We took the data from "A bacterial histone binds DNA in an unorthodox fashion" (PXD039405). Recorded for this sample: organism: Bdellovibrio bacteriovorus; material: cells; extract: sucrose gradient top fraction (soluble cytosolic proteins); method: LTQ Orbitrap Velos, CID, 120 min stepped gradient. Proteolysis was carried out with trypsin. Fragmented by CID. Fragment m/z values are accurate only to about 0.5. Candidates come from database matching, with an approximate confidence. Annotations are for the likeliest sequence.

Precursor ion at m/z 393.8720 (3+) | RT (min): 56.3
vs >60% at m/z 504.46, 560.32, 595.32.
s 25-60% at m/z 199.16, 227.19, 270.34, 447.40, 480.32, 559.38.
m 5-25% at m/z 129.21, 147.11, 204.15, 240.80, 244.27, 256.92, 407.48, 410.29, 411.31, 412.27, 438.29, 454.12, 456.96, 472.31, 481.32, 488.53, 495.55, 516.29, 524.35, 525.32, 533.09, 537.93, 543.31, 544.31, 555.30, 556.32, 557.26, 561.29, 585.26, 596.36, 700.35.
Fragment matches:
129.21 → y1-H2O
147.11 → y1
204.15 → y2
240.80 → y4++
407.48 → b7++
447.40 → y7++
454.12 → b4-H2O
472.31 → b4
480.32 → y4
481.32 → y4 isotope
504.46 → y8++
533.09 → y9++
585.26 → b5
595.32 → y5
596.36 → y5 isotope
700.35 → b6
Plausible peptides:
#1 DGNK(+57.02)LDLYGK	90%
Molecular formula: C51H82N14O18; Calculated monoisotopic mass: 1178.5932 Da; Backbone bonds with an ion: 9 of 9; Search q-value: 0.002